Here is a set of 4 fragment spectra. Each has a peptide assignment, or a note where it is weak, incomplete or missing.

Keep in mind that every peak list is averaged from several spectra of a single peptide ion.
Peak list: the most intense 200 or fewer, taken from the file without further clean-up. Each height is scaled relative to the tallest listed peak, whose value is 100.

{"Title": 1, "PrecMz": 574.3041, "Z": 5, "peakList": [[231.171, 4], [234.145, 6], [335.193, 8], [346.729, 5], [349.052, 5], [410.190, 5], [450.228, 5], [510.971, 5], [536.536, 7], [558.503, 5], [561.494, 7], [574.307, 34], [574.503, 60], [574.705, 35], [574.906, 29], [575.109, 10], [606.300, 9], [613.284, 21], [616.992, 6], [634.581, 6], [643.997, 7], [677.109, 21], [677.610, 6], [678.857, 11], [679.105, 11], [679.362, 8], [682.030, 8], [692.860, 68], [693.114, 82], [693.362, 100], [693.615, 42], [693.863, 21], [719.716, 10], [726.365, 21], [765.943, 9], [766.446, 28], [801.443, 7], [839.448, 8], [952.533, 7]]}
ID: VGYM(+15.99)HWYQQKPGKAPKLLIYDTSK (tentative, 50%) or VGYMHW(+15.99)YQQKPGKAPKLLIYDTSK (doubtful, 25%) or VGYMH(+15.99)WYQQKPGKAPKLLIYDTSK (doubtful, 15%)
The fragments leave the site open.
Fragment ions, assuming the first: prec 5+ iso1 at 574.503; prec 5+ iso2 at 574.705; prec 5+ at 574.307; prec 5+ iso3 at 574.906; y5 at 613.284; y6 at 726.365; y14 2+ at 765.943; y3 at 335.193; y7 at 839.448; y8 at 952.533; y2 at 234.145; y14 3+ at 510.971

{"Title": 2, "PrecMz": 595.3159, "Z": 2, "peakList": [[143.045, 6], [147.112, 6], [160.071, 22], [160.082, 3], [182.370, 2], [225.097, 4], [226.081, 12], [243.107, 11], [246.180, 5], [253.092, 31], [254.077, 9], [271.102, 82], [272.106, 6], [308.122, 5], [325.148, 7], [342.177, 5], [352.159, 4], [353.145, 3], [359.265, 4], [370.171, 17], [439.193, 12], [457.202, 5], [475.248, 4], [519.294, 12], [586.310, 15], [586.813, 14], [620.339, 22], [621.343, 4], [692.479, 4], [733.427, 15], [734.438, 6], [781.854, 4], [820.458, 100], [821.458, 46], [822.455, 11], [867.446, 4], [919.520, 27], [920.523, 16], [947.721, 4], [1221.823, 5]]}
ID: N(+27.99)QVSLTC(+57.02)LVK (confident, 99%)
Calculated monoisotopic mass: 1188.6173 Da | Matched intensity: 85% | Cleavages seen: 8 of 9
Fragment ions: y7 at 820.458; b2 at 271.102; y7 iso1 at 821.458; b2-H2O at 253.092; y8 at 919.520; y5 at 620.339; b3 at 370.171; y8 iso1 at 920.523; prec-H2O 2+ at 586.310; y6 at 733.427; prec-H2O 2+ iso1 at 586.813; b4-H2O at 439.193; y4 at 519.294; y7 iso2 at 822.455; a2 at 243.107; b2-NH3 at 254.077; y1 at 147.112; b2 iso1 at 272.106; y6 iso1 at 734.438; b4 at 457.202; y2 at 246.180; a3 at 342.177; y5 iso1 at 621.343; b3-H2O at 352.159; y3 at 359.265; b3-NH3 at 353.145

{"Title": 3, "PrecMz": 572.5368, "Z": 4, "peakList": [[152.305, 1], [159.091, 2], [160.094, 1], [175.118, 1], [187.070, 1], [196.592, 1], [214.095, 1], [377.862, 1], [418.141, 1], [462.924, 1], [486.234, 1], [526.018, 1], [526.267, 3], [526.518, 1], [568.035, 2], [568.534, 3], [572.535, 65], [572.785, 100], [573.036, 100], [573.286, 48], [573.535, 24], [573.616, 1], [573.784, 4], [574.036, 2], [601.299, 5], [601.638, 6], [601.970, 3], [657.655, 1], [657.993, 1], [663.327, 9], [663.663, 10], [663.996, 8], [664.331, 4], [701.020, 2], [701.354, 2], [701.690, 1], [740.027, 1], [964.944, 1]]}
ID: ADIWWDDKKHYNPSLKDR (tentative, 60%)
Fragment ions: prec 4+ iso1 at 572.785; prec 4+ iso2 at 573.036; prec 4+ at 572.535; prec 4+ iso3 at 573.286; y15 3+ iso1 at 663.663; y15 3+ at 663.327; y15 3+ iso2 at 663.996; y14 3+ iso1 at 601.638; y14 3+ at 601.299; y15 3+ iso3 at 664.331; y14 3+ iso2 at 601.970; y16 3+ at 701.020; y16 3+ iso1 at 701.354; prec-H2O 4+ at 568.035; immonium W at 159.091; y16 3+ iso2 at 701.690; b4 at 486.234; y1 at 175.118; y16 4+ at 526.018; b2 at 187.070

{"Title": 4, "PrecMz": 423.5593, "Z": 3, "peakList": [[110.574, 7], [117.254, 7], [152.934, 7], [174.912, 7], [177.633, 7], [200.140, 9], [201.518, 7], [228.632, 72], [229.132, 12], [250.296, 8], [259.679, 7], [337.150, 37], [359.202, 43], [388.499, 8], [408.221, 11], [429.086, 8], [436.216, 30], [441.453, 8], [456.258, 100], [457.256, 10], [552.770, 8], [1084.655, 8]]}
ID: E(-18.01)PQVYTLPPSR (fairly confident, 90%)
Calculated monoisotopic mass: 1267.6561 Da | Matched intensity: 75% | Cleavages seen: 4 of 10
Fragment ions: y4 at 456.258; y4 2+ at 228.632; y3 at 359.202; b3 at 337.150; b4 at 436.216; y4 2+ iso1 at 229.132; y7-H2O 2+ at 408.221; y4 iso1 at 457.256

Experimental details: Fragmentation by HCD.